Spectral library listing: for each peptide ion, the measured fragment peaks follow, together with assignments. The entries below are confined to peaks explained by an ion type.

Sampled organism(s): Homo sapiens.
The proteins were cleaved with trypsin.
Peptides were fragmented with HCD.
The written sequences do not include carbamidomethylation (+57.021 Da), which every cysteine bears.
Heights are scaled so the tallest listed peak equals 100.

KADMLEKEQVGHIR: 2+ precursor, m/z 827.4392
175.1193	50	y1
247.0748	8	internal-DM
288.2052	10	y2
297.1564	10	b3-H2O
315.1666	41	b3
425.2635	14	y3
446.2072	11	b4
482.2846	43	y4
531.2965	10	a5
559.2909	11	b5
581.3561	15	y5
670.3575	50	y11++
688.3307	34	b6
709.4114	52	y6
727.8709	63	y12++
763.3955	33	y13++
763.8955	39	y13++ M+1
816.4282	31	b7
818.4355	84	parent-H2O++
818.9321	100	parent-NH3++
838.4507	70	y7
966.5390	76	y8
1073.5111	10	b9
1095.5865	97	y9
1208.6753	39	y10
1339.7119	32	y11
1340.7188	33	y11 M+1
Assignment confidence: 99%

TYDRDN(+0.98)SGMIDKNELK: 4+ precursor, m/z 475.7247
102.0555	7	immonium E
104.0533	30	immonium M
129.1024	68	y1-H2O
130.0863	36	y1-NH3
136.0758	71	immonium Y
147.1128	52	y1
201.1232	10	internal-ID-CO
229.1179	3	internal-ID
237.1232	100	a2
244.0929	6	internal-NE
244.1300	2	internal-DK
251.1029	9	internal-YD-CO
260.1969	28	y2
265.1188	9	b2
272.1349	3	internal-DR
279.0975	6	internal-YD
307.6785	4	y5-NH3++
373.7069	3	y6++
387.1627	9	internal-DRD
430.2504	13	y7++
495.7673	3	y8++
502.1889	24	internal-DRDN(+0.98)
503.2828	12	y4
507.5820	9	y13+++
524.2800	3	y9++
545.9262	75	y14+++
550.2250	5	internal-YDRD
567.7953	18	y10++
600.2830	58	y15+++
625.3133	3	y11++
631.3771	16	y5
728.3992	5	y6-H2O
746.4091	36	y6
859.4853	19	y7
910.3495	3	b8
Assignment confidence: 99%